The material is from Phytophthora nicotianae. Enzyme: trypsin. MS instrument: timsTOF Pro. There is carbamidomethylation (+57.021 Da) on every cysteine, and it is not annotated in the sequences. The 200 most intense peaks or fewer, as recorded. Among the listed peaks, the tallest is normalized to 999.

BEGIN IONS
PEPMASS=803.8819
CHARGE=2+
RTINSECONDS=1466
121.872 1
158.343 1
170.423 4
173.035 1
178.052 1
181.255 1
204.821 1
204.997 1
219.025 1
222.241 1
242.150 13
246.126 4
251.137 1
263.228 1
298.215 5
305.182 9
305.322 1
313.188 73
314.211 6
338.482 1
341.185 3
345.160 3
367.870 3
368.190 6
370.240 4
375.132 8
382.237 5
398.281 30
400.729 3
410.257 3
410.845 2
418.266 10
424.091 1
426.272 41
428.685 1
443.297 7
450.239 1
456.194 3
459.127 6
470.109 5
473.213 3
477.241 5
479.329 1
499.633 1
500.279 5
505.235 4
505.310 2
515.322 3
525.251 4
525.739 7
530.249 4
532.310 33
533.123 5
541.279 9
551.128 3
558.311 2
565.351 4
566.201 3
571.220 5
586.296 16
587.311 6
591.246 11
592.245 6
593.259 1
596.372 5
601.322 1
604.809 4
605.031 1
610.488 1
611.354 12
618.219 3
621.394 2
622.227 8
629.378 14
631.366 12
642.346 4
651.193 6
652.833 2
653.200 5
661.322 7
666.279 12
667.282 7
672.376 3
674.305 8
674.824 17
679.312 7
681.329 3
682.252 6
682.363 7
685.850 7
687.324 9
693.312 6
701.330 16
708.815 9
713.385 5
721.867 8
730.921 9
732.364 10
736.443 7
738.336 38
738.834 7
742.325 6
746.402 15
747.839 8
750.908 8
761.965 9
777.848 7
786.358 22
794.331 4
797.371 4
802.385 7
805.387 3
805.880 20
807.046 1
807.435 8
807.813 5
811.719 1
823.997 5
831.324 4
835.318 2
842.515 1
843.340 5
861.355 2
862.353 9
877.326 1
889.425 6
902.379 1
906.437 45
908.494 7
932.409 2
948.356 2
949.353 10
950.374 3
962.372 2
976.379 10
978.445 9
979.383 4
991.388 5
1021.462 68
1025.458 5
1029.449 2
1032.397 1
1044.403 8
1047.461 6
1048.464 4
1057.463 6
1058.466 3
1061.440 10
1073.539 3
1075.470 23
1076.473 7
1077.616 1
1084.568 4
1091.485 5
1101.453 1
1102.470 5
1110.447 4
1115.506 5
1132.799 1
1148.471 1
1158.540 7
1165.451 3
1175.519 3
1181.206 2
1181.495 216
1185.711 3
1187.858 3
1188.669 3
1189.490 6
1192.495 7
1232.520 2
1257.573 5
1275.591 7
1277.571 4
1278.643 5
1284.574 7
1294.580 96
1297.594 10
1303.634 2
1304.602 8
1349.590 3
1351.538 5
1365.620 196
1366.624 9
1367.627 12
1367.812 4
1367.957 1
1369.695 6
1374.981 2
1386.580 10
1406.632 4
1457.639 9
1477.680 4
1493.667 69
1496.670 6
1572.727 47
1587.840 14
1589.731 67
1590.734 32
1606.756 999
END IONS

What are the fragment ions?
* 305.18 = y3 +TGK
* 418.27 = y4 +L
* 532.31 = y5 +N
* 746.40 = y7 +DV
* 906.44 = y8 +C
* 1021.46 = y9 +D
* 1181.50 = y10 +C
* 591.25 = y10^2
* 1294.58 = y11 +I
* 1365.62 = y12 +A
* 1493.67 = y13 +Q
* 242.15 = b2 +LQ
* 313.19 = b3 +A
* 426.27 = b4 +I
* 586.30 = b5 +C
* 701.33 = b6 +D
* 861.36 = b7 +C
* 976.38 = b8 +D
* 1189.49 = b10 +VN
* 674.31 = y12-H2O^2
* 738.34 = y13-H2O^2
* 843.34 = b7-H2O
* 1284.57 = b11-H2O
* 558.31 = a5
* 1606.76 = prec
* 345.16 = AIC internal
* 375.13 = CDV internal
* 738.83 = y13-H2O^2 iso1
* 1366.62 = y12 iso1
* 1367.63 = y12 iso2

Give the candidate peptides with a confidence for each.
LQAICDCDVNLTGK 99%

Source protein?
Carbamoyl phosphate synthase arginine-specific large chain (L914_13927, W2MWI7), residues 880 to 893 (not unique: other genes encoding it, 3).

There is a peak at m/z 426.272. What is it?
m/z 426.272 is due to b4, that is, the first 4 residues (LQAI), charge 1+.

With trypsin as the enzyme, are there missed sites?
Missed cleavages: none.